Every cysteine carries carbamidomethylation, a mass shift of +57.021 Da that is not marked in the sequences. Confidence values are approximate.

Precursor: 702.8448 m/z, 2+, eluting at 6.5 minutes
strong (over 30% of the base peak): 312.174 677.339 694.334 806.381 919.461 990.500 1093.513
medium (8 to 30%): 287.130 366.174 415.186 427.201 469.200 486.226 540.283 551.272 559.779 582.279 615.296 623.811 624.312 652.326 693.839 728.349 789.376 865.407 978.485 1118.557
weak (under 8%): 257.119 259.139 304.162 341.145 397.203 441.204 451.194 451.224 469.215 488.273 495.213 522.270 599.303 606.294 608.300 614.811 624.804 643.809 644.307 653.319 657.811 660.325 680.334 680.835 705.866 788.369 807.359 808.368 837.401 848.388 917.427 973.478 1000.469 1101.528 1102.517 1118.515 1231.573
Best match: TGQQALEHLDHR (99%)
Modified residues: none; Precursor error: -11.0 ppm; Share of listed intensity explained: 88%; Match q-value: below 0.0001; Order taken from the database: H11-R12
Annotated peaks: y2 = 312.174, y3 = 427.201, y4 = 540.283, y5 = 677.339, y6 = 806.381, y7 = 919.461, y8 = 990.500, y9 = 1118.557, y9++ = 559.779, y10++ = 623.811, y11++ = 652.326, b3 = 287.130, b4 = 415.186, b5 = 486.226, b6 = 599.303, b7 = 728.349, b8 = 865.407, b9 = 978.485, b10 = 1093.513, y4-H2O = 522.270, y6-H2O = 788.369, y8-NH3 = 973.478, y9-NH3 = 1101.528, y9-NH3++ = 551.272, y10-H2O++ = 614.811, y10-NH3++ = 615.296, y11-NH3++ = 643.809, b5-NH3 = 469.200, b6-NH3 = 582.279, b8-NH3 = 848.388, a3 = 259.139, p-H2O++ = 693.839, p-NH3++ = 694.334, int QQ = 257.119, int HLD = 366.174, int ALEH = 451.224, int EHLD = 495.213, y10++ M+1 = 624.312, y11-NH3++ M+1 = 644.307, y6-H2O M+1 = 789.376

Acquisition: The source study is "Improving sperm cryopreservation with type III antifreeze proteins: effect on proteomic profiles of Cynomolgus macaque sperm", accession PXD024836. Conditions of this sample: organism: Macaca fascicularis; material: sperm. Proteins were proteolysed with trypsin. Data were collected on timsTOF Pro.